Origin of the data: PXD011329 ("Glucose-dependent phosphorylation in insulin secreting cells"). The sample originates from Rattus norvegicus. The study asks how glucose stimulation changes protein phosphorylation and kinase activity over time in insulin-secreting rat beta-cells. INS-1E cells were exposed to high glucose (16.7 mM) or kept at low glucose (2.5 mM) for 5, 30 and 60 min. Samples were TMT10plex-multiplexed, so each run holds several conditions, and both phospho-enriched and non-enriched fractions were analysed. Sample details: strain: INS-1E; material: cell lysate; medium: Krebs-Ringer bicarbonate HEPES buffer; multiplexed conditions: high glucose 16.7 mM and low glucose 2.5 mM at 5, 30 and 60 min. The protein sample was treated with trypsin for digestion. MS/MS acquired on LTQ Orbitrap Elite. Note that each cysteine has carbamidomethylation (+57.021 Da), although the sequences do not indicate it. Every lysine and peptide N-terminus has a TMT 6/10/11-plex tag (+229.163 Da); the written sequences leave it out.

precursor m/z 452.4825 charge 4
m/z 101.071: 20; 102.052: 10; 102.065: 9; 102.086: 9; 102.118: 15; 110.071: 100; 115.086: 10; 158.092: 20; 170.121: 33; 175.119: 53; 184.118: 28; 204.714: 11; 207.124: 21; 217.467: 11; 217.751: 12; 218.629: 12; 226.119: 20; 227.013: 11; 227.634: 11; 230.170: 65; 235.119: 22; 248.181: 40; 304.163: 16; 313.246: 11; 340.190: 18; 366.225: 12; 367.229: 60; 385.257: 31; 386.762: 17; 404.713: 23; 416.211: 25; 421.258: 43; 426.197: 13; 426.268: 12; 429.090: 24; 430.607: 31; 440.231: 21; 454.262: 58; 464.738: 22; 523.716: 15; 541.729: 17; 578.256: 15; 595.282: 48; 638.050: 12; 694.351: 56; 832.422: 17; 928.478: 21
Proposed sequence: HSPQEAPHVQYER
Estimated confidence: 0.99
Explained intensity: 66%
Source protein: Ciliary neurotrophic factor receptor subunit alpha (Cntfr, Q08406)
Residues: 25-37
Taxon: Rattus norvegicus
Fragment matches: immonium Q = 101.071 | immonium H = 110.071 | y1-NH3 = 158.092 | y1 = 175.119 | b1²⁺ = 184.118 | internal PH-CO = 207.124 | b2-H2O²⁺ = 218.629 | internal PQ = 226.119 | b2²⁺ = 227.634 | intact tag = 230.170 | internal PH = 235.119 | y2 = 304.163 | b4²⁺ = 340.190 | b1 = 367.229 | b5²⁺ = 404.713 | y6²⁺ = 416.211 | internal PQEA = 426.197 | a2 = 426.268 | b6²⁺ = 440.231 | b2 = 454.262 | y7²⁺ = 464.738 | y4-NH3 = 578.256 | y4 = 595.282 | y5 = 694.351 | y7 = 928.478